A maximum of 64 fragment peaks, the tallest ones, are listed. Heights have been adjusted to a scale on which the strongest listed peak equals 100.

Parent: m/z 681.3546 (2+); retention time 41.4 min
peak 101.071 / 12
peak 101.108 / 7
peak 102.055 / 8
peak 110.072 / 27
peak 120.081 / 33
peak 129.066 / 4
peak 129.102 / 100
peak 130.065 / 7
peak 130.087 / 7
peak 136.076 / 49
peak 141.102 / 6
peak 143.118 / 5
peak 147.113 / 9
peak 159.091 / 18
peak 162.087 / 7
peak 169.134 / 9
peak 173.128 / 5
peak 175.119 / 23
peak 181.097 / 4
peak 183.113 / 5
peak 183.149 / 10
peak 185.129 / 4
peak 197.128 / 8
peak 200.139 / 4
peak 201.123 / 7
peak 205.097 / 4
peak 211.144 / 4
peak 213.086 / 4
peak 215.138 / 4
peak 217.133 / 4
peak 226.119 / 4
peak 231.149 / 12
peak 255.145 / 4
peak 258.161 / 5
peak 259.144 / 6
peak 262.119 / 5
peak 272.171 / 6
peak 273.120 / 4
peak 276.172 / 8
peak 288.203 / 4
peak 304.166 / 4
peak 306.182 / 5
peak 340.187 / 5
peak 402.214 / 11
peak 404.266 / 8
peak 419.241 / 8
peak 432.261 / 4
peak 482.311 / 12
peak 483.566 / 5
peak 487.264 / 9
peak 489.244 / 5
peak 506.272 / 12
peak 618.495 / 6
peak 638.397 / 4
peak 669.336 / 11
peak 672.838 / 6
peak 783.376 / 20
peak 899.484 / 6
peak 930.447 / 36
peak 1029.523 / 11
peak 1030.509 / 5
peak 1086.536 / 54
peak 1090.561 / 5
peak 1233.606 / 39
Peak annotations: 175.119 y1 +R, 419.241 y3 +PF, 506.272 y4 +S, 669.336 y5 +Y, 783.376 y6 +N, 930.447 y7 +F, 1029.523 y8 +V, 1086.536 y9 +G, 1233.606 y10 +F, 276.172 b2 +KF, 432.261 b4 +GV, 402.214 y3-NH3, 489.244 y4-NH3, 258.161 b2-H2O, 259.144 b2-NH3, 101.108 a1, 404.266 a4, 672.838 precursor-NH3^2, 205.097 FG internal, 262.119 FN internal, 304.166 FGV internal, 120.081 Imm-F, 136.076 Imm-Y
Best match: KFGVFNYSPFR (0.98)
Calculated monoisotopic mass: 1360.6928 Da | Precursor error: +1.4 ppm | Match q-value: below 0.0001 | Source protein: MYND-type zinc finger-containing chromatin reader ZMYND8 (ZMYND8, Q9ULU4) | Protein positions: 356-366 | Protein's organism: Homo sapiens

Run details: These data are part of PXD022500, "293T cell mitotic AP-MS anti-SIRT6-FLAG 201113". The sample derives from Homo sapiens. Digestion of the proteins employed trypsin. MS instrument: Q Exactive HF | fragmentation: HCD.